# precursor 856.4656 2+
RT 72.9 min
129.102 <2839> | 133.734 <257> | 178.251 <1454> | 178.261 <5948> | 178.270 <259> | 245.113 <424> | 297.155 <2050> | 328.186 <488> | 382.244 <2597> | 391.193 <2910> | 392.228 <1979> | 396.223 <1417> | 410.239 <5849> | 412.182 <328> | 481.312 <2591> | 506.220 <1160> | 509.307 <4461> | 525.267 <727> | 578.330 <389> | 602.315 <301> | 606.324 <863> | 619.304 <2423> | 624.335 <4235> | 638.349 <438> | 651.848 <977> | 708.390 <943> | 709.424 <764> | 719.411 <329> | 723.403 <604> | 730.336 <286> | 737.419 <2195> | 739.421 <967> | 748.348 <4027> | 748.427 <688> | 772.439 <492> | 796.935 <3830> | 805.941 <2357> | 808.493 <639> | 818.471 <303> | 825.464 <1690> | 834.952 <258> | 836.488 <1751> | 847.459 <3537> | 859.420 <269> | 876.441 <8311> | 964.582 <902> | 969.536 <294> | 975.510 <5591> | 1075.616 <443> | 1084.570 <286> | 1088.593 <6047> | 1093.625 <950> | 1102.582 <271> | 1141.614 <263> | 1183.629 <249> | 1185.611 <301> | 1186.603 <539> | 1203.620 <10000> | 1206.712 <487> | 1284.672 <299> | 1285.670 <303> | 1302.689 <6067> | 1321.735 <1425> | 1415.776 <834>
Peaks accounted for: 1203.620 y10; 876.441 y7; 1302.689 y11; 1088.593 y9; 410.239 b4; 975.510 y8; 509.307 b5; 624.335 b6; 748.348 y6; 796.935 b14 2+; 847.459 p-H2O 2+; 391.193 y3; 382.244 a4; 481.312 a5; 619.304 y5; 737.419 b7; 297.155 b3; 392.228 b4-H2O; 836.488 b8; 1321.735 b12; 506.220 y4; 651.848 y11 2+; 739.421 b13 2+; 1093.625 b10; 708.390 y12 2+; 964.582 b9; 606.324 b6-H2O; 1415.776 y12; 709.424 a7; 808.493 a8; 1186.603 y10-NH3; 772.439 y13 2+; 328.186 internal-IVD; 1206.712 b11; 1075.616 b10-H2O; 719.411 b7-H2O; 818.471 b8-H2O; 1285.670 y11-NH3; 1185.611 y10-H2O; 602.315 y10 2+; 1284.672 y11-H2O; 730.336 y6-H2O; 859.420 y7-NH3
Interpretation: (pyro)-QGKIVDLVKELDRDT
Est. probability: 99%
Could also be: none
PTMs: cyclisation to pyroglutamate on the N-terminus; Calculated mass: 1710.9152 Da; Precursor mass error: +0.8 ppm; Share of listed intensity explained: 82%; Backbone bonds with an ion: 13 of 14; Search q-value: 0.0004; Measured neutral mass: 1710.917 Da

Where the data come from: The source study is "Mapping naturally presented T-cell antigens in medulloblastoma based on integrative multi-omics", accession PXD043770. organism=Homo sapiens. Sample conditions: material: brain tumor tissue; clinical group: medulloblastoma; extract: HLA class II immunoprecipitation (Tü39 and L243). Was there a digestion step? No, the peptides were measured without protease treatment. Instrument used: Orbitrap Fusion Lumos. Fragmentation used: HCD.